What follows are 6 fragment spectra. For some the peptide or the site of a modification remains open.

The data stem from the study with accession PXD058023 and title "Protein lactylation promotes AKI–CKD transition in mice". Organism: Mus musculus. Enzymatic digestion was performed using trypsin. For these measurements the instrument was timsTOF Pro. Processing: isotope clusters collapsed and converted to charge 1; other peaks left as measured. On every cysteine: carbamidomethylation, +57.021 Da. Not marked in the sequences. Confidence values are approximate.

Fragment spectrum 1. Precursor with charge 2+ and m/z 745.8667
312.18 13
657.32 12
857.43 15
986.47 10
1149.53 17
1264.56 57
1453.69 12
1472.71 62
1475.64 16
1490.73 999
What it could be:
  LIDYEK(lac)MVDHR (low, 40%)
Marked peaks: y2 (312.18), y5 (657.32), y6 (857.43), y7 (986.47), y8 (1149.53), y9 (1264.56), p (1490.73)

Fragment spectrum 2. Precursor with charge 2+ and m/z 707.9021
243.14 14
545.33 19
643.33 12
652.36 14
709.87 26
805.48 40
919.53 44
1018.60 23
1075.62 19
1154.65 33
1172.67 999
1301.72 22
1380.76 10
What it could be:
  IEPGVNFLK(hib)SPK (high, 85%)
Elemental formula: C66H107N15O19; Precursor mass error: +2.0 ppm; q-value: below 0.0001; Residues the ladder does not order: F7-L8, K9-K12
Marked peaks: y4 (545.33), y6 (805.48), y7 (919.53), y8 (1018.60), y9 (1075.62), y10 (1172.67), y11 (1301.72), b2 (243.14), y10-H2O (1154.65)

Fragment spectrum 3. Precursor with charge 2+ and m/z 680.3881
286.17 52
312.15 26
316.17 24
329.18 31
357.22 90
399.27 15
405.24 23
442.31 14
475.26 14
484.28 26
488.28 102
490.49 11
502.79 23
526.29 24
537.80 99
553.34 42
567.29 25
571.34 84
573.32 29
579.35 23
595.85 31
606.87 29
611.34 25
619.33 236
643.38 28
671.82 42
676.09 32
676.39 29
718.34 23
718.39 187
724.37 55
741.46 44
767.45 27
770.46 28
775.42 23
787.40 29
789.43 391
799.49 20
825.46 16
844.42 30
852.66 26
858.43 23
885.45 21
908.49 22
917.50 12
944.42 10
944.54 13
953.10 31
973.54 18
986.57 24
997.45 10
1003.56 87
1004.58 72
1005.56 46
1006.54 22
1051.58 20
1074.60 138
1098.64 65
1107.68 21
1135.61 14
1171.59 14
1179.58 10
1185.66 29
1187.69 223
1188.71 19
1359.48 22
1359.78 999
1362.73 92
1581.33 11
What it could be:
  TALAK(hib)AVMEALR (high, 90%)
Elemental formula: C59H106N16O18S; Precursor mass error: +1.8 ppm; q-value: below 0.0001; Residues the ladder does not order: T1-A2, E9-L11
Marked peaks: y4 (488.28), y5 (619.33), y6 (718.39), y7 (789.43), y8 (1003.56), y9 (1074.60), y9++ (537.80), y10 (1187.69), b3 (286.17), b4 (357.22), b5 (571.34), b7 (741.46), b11 (1185.66), b5-H2O (553.34), p (1359.78)

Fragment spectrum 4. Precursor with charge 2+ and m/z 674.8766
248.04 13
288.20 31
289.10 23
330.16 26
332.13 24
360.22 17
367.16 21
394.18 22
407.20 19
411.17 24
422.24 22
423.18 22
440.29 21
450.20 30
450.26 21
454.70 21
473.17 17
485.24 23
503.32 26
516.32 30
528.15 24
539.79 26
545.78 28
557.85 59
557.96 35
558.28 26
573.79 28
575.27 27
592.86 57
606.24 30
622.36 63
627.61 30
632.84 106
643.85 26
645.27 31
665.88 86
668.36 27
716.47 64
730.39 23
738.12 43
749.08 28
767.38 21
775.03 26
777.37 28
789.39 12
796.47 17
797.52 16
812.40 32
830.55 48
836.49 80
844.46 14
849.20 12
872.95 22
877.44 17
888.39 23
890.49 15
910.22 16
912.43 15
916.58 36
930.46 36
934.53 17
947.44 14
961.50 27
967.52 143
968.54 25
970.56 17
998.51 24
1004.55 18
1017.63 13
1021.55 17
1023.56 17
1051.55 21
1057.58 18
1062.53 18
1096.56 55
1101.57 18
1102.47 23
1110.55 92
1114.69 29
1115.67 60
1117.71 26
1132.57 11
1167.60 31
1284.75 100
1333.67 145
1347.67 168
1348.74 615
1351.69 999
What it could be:
  M(ox)SPTSLK(hib)ITLR (very low, 35%)
Marked peaks: y2 (288.20), y5 (716.47), y7 (916.58), y8 (1017.63), y9 (1114.69), y9++ (557.85), b3 (332.13), y10-NH3++ (592.86), p-H2O++ (665.88)

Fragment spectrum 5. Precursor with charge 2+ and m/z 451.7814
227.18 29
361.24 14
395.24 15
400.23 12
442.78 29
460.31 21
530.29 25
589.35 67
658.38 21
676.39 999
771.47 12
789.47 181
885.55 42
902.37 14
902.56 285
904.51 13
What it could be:
  LLSEVK(hib)K (high, 85%)
Elemental formula: C41H75N9O13; Precursor mass error: -0.2 ppm; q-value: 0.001; Residues the ladder does not order: K6-K7
Marked peaks: y2 (361.24), y3 (460.31), y4 (589.35), y5 (676.39), y6 (789.47), y6++ (395.24), b2 (227.18), y5-H2O (658.38), p-H2O++ (442.78), p (902.56)

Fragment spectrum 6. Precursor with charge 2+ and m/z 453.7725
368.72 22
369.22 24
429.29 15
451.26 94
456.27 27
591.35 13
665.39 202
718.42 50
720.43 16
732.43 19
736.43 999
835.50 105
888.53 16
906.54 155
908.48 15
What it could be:
  AVAK(hib)YLR (high, 90%)
Elemental formula: C42H71N11O11; Precursor mass error: -3.3 ppm; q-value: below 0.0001; Residues the ladder does not order: Y5-L6
Marked peaks: y3 (451.26), y4 (665.39), y5 (736.43), y5++ (368.72), y6 (835.50), b6 (732.43), p (906.54)